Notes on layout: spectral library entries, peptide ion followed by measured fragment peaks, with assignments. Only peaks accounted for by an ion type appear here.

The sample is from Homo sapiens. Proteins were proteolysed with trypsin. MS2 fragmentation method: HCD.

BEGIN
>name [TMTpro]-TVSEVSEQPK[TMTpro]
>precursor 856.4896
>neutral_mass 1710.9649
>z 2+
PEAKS
(217.081, 3) [int SE] (305.215, 13) [whole tag] (378.268, 4) [a1] (406.262, 25) [b1] (451.320, 11) [y1] (477.336, 5) [a2] (487.320, 5) [b2-H2O] (505.330, 15) [b2]
(548.372, 100) [y2] (574.351, 2) [b3-H2O] (592.362, 11) [b3] (658.418, 8) [y3-H2O] (659.403, 13) [y3-NH3] (676.432, 9) [y3] (693.411, 7) [a4] (703.393, 5) [b4-H2O]
(721.404, 39) [b4] (787.465, 3) [y4-H2O] (792.477, 4) [a5] (805.474, 6) [y4] (820.472, 29) [b5] (847.487, 7) [precursor-H2O 2+] (875.482, 3) [y5-NH3] (889.495, 2) [b6-H2O]
(892.506, 16) [y5] (907.505, 15) [b6] (991.578, 7) [y6] (1008.557, 6) [a7] (1018.538, 9) [b7-H2O] (1036.545, 23) [b7] (1120.608, 3) [y7] (1136.609, 9) [a8]
(1146.591, 5) [b8-H2O] (1164.605, 29) [b8] (1207.644, 7) [y8] (1306.713, 4) [y9]
END
Probability correct: 0.99

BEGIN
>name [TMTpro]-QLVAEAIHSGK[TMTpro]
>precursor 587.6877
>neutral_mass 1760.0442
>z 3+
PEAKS
(110.071, 100) [Imm-H] (201.087, 11) [int AE] (225.098, 9) [int HS] (251.150, 4) [int IH] (272.123, 3) [int AEA] (305.214, 8) [whole tag] (357.714, 14) [y4-H2O 2+] (366.720, 25) [y4 2+]
(405.278, 3) [a1] (423.257, 5) [y5 2+] (433.273, 22) [b1] (451.321, 30) [y1] (458.776, 2) [y6 2+] (508.341, 35) [y2] (518.361, 3) [a2] (546.356, 34) [b2]
(581.686, 2) [precursor-H2O 3+] (583.846, 3) [b8 2+] (595.373, 73) [y3] (617.431, 3) [a3] (645.424, 40) [b3] (714.422, 6) [y4-H2O] (716.461, 29) [b4] (732.431, 33) [y4]
(817.511, 4) [a5] (845.505, 48) [b5] (888.549, 3) [a6] (916.541, 60) [b6] (1001.627, 3) [a7] (1029.625, 19) [b7] (1116.626, 4) [y8]
END
Probability correct: 0.99

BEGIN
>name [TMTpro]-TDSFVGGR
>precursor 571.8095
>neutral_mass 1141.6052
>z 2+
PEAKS
(112.087, 9) [Imm-R-NH3] (120.081, 17) [Imm-F] (158.092, 19) [y1-NH3] (175.119, 27) [y1] (215.114, 6) [y2-NH3] (232.140, 3) [y2] (272.135, 15) [y3-NH3] (289.161, 8) [y3]
(305.215, 4) [whole tag] (332.124, 3) [int DSF-H2O] (350.135, 3) [int DSF] (371.203, 7) [y4-NH3] (388.230, 7) [y4] (406.263, 4) [b1] (521.290, 17) [b2] (535.303, 5) [y5]
(562.804, 4) [precursor-H2O 2+] (590.310, 4) [b3-H2O] (604.315, 3) [y6-H2O] (605.305, 3) [y6-NH3] (608.322, 18) [b3] (622.329, 100) [y6] (720.330, 4) [y7-NH3] (727.394, 11) [a4]
(737.358, 10) [y7] (755.390, 31) [b4] (826.464, 3) [a5] (854.456, 8) [b5] (911.474, 4) [b6]
END
Probability correct: 0.99

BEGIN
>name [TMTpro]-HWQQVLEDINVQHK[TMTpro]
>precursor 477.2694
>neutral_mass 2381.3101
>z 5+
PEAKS
(110.071, 42) [Imm-H] (159.091, 13) [Imm-W] (186.124, 9) [int NV-CO] (214.119, 5) [int NV] (228.134, 10) [int QV] (294.693, 17) [y2 2+] (305.216, 15) [whole tag] (314.681, 8) [b2 2+]
(343.161, 7) [int DIN] (350.209, 17) [y3-NH3 2+] (378.710, 55) [b3 2+] (414.280, 6) [a1] (442.273, 30) [b1] (442.739, 100) [b4 2+] (451.321, 47) [y1] (465.280, 16) [y5 2+]
(492.272, 29) [b5 2+] (521.819, 8) [y6 2+] (548.815, 6) [b6 2+] (579.332, 10) [y7 2+] (588.378, 31) [y2] (628.351, 15) [b2] (634.853, 7) [y8-H2O 2+] (643.855, 5) [y8 2+]
(699.417, 7) [y3-NH3] (716.435, 10) [y3] (756.411, 13) [b3]
END
Probability correct: 0.99

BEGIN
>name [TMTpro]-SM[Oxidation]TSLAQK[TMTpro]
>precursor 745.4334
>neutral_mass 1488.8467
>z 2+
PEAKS
(305.216, 27) [whole tag] (364.252, 14) [a1] (392.247, 24) [b1] (451.321, 33) [y1] (579.377, 15) [y2] (650.416, 27) [y3] (663.364, 9) [b4-CH4SO] (713.434, 100) [precursor-CH4SO 2+]
(727.356, 11) [b4] (840.449, 9) [b5] (847.483, 20) [b6-CH4SO] (850.536, 20) [y5] (951.582, 11) [y6] (975.541, 8) [b7-CH4SO] (1034.621, 7) [y7-CH4SO] (1039.546, 8) [b7]
END
Probability correct: 0.99